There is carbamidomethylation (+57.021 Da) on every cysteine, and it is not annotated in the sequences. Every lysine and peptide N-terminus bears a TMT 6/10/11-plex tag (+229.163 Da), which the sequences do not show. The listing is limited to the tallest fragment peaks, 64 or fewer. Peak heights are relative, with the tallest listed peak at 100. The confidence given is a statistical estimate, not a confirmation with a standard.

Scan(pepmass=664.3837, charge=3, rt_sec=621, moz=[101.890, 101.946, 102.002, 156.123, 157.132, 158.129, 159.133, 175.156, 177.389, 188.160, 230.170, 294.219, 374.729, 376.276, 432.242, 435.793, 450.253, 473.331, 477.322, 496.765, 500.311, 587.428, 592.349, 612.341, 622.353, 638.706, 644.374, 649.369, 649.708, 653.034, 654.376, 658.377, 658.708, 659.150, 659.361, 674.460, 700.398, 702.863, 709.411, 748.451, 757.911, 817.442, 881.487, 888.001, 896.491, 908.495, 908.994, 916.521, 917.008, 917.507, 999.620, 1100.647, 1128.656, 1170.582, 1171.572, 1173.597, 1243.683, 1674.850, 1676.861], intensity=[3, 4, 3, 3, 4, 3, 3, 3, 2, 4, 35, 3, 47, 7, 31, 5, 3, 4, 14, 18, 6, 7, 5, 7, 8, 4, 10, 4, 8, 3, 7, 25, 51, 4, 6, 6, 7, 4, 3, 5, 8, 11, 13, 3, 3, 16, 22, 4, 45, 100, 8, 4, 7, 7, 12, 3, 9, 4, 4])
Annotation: 376.276 y(1)+ | 477.322 y(2)+ | 592.349 y(3)+ | 748.451 y(4)+ | 374.729 y(4)++ | 432.242 y(5)++ | 496.765 y(6)++ | 702.863 y(10)++ | 587.428 b(1)+ | 294.219 b(1)++ | 674.460 b(2)+ | 435.793 b(4)++ | 999.620 b(5)+ | 500.311 b(5)++ | 1128.656 b(6)+ | 1243.683 b(7)+ | 622.353 b(7)++ | 700.398 b(8)++ | 757.911 b(9)++ | 658.377 precursor-H2O+++ | 658.708 precursor-NH3+++ | 230.170 intact tag
Sequence: KSPVEEDRDTK (high)
Formula: C77[13C]12H150N19[15N]3O28; Monoisotopic mass: 1990.1304 Da; Error: -0.5 ppm; Matched intensity: 47%; Protein: Scaffold attachment factor B (SAFB, H9L022); Residues: 378-388; Order not shown by the fragments: P3-V4

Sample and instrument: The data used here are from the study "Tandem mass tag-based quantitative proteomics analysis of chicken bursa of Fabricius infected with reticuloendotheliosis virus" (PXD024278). Sample species: Gallus gallus. Conditions of this sample: strain: specific-pathogen-free chicken; material: bursa of Fabricius; fraction: 5. Peptides were produced with trypsin as the protease. Acquired on Q Exactive Plus with HCD.